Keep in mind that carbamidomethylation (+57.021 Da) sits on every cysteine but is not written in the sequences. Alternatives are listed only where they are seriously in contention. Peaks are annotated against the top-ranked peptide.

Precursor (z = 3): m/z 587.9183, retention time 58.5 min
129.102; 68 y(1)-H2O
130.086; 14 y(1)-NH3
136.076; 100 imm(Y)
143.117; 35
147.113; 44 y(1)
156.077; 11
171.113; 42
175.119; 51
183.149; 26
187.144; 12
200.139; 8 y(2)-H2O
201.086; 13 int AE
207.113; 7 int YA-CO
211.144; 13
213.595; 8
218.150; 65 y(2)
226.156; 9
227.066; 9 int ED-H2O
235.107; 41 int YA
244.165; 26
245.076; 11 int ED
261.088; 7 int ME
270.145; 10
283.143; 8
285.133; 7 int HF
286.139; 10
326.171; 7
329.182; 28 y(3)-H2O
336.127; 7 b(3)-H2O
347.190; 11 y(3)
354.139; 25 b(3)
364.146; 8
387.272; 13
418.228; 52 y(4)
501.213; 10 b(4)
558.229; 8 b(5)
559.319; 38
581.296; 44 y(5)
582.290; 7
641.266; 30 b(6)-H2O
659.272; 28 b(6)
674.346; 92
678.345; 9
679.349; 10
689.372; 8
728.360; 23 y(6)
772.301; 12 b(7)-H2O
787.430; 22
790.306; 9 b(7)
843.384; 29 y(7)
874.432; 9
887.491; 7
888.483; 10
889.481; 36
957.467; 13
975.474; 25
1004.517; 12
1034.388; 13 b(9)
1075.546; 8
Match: TDHFGTMEDFYAEAK (99%)
Modified residues: none; Chemical formula: C78H108N18O27S; Error: -1.2 ppm; Bonds covered: 12 of 14; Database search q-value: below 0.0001; Residues whose order the peaks leave open: T1-H3
Another precursor seems to contribute: KPTVEFGDTIDGDLVR, charge 3, m/z 587.97; its peaks: 175.119 [y(1)]; 226.156 [b(2)]; 387.272 [y(3)]; 559.319 [y(5)]; 674.346 [y(6)]; 787.430 [y(7)]; 874.432 [b(8)]; 975.474 [b(9)]

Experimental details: In terms of species, the sample is from Microbacterium sp. Sample details: strain: HG3. The digestion used trypsin. Tandem mass spectra were obtained on Q Exactive HF.